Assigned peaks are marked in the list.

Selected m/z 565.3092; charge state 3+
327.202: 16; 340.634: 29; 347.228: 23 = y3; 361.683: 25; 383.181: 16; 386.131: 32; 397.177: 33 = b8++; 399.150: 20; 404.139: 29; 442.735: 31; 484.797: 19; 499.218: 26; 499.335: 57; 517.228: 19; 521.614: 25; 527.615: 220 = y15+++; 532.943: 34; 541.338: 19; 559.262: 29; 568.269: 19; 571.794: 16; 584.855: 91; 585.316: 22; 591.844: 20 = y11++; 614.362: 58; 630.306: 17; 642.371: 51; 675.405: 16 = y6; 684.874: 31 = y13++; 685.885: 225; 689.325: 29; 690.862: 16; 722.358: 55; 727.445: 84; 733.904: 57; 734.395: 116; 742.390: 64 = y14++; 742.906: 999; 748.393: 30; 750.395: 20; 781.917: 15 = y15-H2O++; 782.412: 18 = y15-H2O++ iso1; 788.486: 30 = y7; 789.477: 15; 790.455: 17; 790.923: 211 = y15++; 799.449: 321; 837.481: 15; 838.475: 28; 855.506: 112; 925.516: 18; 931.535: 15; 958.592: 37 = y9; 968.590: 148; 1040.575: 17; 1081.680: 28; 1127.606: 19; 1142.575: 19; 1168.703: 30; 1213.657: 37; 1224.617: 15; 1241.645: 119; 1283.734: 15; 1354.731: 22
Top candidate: IPDADSHGLLQTVISK
ID confidence: 90%
Molecular formula: C74H124N20O25 | Mass error: +0.7 ppm | Explained intensity: 18% | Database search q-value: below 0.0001 | From protein: PilH (pilH, O30385) | Residues: 276-291 | Taxon: Myxococcus xanthus | Measured neutral mass: 1692.906 Da | Order taken from the database: A4-D5, S6-H7, Q11-V13, I14-K16

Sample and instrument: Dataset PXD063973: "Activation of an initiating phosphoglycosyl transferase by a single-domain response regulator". Sample organism: Myxococcus xanthus DK 1622. Sample details: strain: DK1622 background; material: cells. Digested with trypsin. Run on Orbitrap Exploris 480, fragmented with HCD.